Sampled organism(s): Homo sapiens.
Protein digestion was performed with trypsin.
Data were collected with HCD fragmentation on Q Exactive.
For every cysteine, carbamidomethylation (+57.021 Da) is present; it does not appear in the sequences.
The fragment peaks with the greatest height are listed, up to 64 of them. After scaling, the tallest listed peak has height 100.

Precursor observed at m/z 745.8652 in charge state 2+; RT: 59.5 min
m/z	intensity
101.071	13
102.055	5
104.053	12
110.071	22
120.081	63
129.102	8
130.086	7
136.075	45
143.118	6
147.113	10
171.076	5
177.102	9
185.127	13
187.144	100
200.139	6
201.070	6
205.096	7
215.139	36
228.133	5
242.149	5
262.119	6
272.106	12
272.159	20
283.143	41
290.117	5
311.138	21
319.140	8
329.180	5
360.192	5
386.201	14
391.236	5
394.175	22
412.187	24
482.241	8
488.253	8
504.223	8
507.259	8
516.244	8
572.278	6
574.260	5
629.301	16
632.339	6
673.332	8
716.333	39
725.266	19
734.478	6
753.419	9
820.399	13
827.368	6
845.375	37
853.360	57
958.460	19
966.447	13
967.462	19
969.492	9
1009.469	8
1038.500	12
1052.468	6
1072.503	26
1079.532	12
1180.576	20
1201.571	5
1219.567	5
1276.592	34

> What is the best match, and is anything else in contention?
TLGFNLESGWGSGR(+10) - confident

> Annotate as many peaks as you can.
102.06 [imm. E], 120.08 [imm. F], 177.10 [int(GF-CO)], 185.13 [y1], 187.14 [a2], 200.14 [int(NL-CO)], 205.10 [int(GF)], 215.14 [b2], 228.13 [int(NL)], 242.15 [y2], 262.12 [int(FN)], 272.16 [b3], 319.14 [int(GFN)], 329.18 [y3], 386.20 [y4], 516.24 [b5-NH3], 572.28 [y5], 629.30 [y6], 716.33 [y7], 827.37 [y8-H2O], 845.38 [y8], 958.46 [y9], 1072.50 [y10], 1219.57 [y11], 1276.59 [y12]